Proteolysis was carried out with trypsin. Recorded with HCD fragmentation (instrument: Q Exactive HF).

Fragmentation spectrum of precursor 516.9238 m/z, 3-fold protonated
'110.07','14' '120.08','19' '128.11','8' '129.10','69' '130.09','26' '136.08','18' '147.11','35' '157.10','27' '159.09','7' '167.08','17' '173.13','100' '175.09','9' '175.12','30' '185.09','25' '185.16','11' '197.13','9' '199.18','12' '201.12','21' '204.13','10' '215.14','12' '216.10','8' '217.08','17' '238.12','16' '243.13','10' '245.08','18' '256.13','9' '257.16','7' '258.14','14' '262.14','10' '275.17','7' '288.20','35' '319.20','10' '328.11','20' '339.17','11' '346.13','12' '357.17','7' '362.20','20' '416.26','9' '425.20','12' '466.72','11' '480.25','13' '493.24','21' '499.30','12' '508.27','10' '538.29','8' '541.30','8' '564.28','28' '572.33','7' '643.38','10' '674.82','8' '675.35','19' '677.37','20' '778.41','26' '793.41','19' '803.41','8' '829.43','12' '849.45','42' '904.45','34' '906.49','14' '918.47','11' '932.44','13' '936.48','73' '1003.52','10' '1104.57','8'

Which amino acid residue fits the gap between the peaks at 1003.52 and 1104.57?
Difference 101.05, in line with threonine (T) (residue mass 101.05).

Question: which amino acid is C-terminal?
Residue: lysine (K).

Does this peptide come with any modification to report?
Negative.

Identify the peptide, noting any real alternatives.
TVDETVTQHLYDK, almost certain, 99%

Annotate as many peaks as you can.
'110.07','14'[immonium H] '120.08','19'[unknown] '128.11','8'[unknown] '129.10','69'[y1-H2O+] '130.09','26'[y1-NH3+] '136.08','18'[immonium Y] '147.11','35'[y1+] '157.10','27'[unknown] '159.09','7'[unknown] '167.08','17'[unknown] '173.13','100'[a2+] '175.09','9'[unknown] '175.12','30'[unknown] '185.09','25'[unknown] '185.16','11'[unknown] '197.13','9'[unknown] '199.18','12'[unknown] '201.12','21'[b2+] '204.13','10'[unknown] '215.14','12'[unknown] '216.10','8'[unknown] '217.08','17'[unknown] '238.12','16'[unknown] '243.13','10'[unknown] '245.08','18'[unknown] '256.13','9'[unknown] '257.16','7'[unknown] '258.14','14'[unknown] '262.14','10'[y2+] '275.17','7'[unknown] '288.20','35'[unknown] '319.20','10'[unknown] '328.11','20'[int DET-H2O] '339.17','11'[unknown] '346.13','12'[int DET] '357.17','7'[unknown] '362.20','20'[unknown] '416.26','9'[unknown] '425.20','12'[y3+] '466.72','11'[unknown] '480.25','13'[int TQHL] '493.24','21'[unknown] '499.30','12'[unknown] '508.27','10'[unknown] '538.29','8'[y4+] '541.30','8'[unknown] '564.28','28'[unknown] '572.33','7'[unknown] '643.38','10'[unknown] '674.82','8'[y11++] '675.35','19'[y5+] '677.37','20'[unknown] '778.41','26'[unknown] '793.41','19'[unknown] '803.41','8'[y6+] '829.43','12'[unknown] '849.45','42'[unknown] '904.45','34'[y7+] '906.49','14'[unknown] '918.47','11'[unknown] '932.44','13'[unknown] '936.48','73'[unknown] '1003.52','10'[y8+] '1104.57','8'[y9+]

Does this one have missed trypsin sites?
No site was missed.

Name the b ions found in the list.
b2.

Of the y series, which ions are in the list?
y1, y2, y3, y4, y5, y6, y7, y8, y9 and y11.

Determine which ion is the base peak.
m/z 173.13: a2+, the first 2 residues (TV), charge 1+, minus CO.